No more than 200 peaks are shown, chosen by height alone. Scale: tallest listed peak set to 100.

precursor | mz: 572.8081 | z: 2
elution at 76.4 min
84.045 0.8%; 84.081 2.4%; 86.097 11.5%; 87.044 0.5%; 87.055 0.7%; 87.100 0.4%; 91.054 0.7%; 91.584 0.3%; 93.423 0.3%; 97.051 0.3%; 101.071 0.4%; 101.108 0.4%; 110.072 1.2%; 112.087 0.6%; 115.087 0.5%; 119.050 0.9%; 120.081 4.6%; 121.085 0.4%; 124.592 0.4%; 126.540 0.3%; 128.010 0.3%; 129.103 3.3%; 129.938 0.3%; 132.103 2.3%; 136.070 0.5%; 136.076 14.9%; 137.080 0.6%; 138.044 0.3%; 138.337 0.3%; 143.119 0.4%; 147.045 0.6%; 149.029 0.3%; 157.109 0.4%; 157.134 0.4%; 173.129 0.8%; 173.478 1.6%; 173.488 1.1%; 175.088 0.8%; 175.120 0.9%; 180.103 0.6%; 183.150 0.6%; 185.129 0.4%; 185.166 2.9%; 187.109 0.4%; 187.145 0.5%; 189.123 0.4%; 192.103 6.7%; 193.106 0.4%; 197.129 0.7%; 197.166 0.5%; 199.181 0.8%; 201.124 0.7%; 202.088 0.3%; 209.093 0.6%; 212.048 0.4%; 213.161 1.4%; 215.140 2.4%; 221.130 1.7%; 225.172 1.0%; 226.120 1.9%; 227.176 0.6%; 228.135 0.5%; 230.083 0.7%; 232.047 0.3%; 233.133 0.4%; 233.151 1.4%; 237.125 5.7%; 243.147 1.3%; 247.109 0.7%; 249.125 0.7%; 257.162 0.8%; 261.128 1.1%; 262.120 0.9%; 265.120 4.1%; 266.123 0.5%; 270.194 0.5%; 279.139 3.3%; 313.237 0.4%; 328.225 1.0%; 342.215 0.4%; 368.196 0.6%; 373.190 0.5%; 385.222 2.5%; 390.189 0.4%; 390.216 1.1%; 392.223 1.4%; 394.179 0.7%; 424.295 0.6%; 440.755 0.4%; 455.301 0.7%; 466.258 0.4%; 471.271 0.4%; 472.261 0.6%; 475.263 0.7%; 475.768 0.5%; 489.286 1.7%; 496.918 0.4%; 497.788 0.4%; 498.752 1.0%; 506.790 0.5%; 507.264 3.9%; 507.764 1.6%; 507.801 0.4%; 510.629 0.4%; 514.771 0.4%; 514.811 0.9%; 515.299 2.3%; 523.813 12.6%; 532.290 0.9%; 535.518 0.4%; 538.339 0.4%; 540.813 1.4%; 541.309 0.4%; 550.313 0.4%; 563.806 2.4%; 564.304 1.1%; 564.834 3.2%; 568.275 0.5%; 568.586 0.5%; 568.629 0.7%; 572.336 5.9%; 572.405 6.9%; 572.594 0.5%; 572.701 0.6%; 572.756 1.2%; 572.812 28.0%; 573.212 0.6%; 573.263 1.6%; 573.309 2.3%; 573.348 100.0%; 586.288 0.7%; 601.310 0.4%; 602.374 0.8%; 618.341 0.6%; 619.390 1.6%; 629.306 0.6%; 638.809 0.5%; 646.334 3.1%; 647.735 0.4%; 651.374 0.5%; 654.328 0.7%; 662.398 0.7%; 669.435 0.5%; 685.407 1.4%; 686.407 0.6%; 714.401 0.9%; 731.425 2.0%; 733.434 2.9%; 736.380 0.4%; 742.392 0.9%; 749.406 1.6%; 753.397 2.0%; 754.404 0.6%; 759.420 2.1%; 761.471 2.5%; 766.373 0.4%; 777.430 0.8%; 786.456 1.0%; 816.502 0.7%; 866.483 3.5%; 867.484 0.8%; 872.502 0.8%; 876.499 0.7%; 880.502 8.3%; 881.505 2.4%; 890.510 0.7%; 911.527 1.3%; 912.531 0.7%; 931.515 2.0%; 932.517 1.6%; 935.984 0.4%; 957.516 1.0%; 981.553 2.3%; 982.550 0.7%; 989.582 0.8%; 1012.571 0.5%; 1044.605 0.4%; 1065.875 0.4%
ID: YTFNKVLM[+15.9949]L (99%)
Mods: oxidation on M8
Chemical formula: C54H85N11O14S
Calculated mass: 1143.5998 Da
Error: +1.6 ppm
Bonds covered: 8 of 8
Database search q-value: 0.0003
Taxon: Homo sapiens
Observed mass: 1143.602 Da
Residues the ladder does not order: none
Fragment matches: y1 = 132.103 | y2 = 279.139 | y3 = 392.223 | y5 = 619.390 | y6 = 733.434 | y7 = 880.502 | y7^2+ = 440.755 | y8 = 981.553 | b2 = 265.120 | b5 = 654.328 | b6 = 753.397 | b7 = 866.483 | b8^2+ = 507.264 | y2-CH4SO = 215.140 | y2-H2O = 261.128 | y3-CH4SO = 328.225 | y6-CH4SO = 669.435 | y7-CH4SO = 816.502 | b2-H2O = 247.109 | b3-H2O = 394.179 | b6-H2O^2+ = 368.196 | b8-NH3^2+ = 498.752 | a2 = 237.125 | parent-CH4SO^2+ = 540.813 | parent-H2O^2+ = 563.806 | parent^2+ = 572.812 | internal VL-CO = 185.166 | internal VL = 213.161 | internal TF-CO = 221.130 | internal NK = 243.147 | internal TF = 249.125 | internal FN = 262.120 | internal NKV = 342.215 | internal FNK = 390.216 | internal NKVL = 455.301 | internal FNKV = 489.286 | immonium K-NH3 = 84.081 | immonium L/I = 86.097 | immonium N = 87.055 | immonium K = 101.108 | immonium F = 120.081 | immonium Y = 136.076 | immonium L/I iso1 = 87.100 | immonium F iso1 = 121.085 | immonium Y iso1 = 137.080 | b2 iso1 = 266.123 | b8^2+ iso1 = 507.764 | parent-H2O^2+ iso1 = 564.304 | parent^2+ iso1 = 573.309 | b6 iso1 = 754.404 | b7 iso1 = 867.484 | y7 iso1 = 881.505 | y8 iso1 = 982.550
Probable co-eluting peptide: RLDFNLIRV, charge 2, m/z 573.34; its peaks: b2 = 270.194 | b3 = 385.222 | b4 = 532.290 | b5 = 646.334 | b6 = 759.420 | y6 = 761.471 | b7 = 872.502 | y7 = 876.499 | y8 = 989.582

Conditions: The sample comes from Homo sapiens. Sample details: run type: fraction series; strain: SK-N-MC expressing HLA-A*02:01; material: cells; health: Ewing sarcoma; treatment: interferon gamma; dose: 100 IU/mL; time: 24 h; extract: HLA class I peptides (bb7.2 immunoprecipitation); fraction: 2. No protease was added before measurement. Instrument and fragmentation method: Orbitrap Fusion, HCD.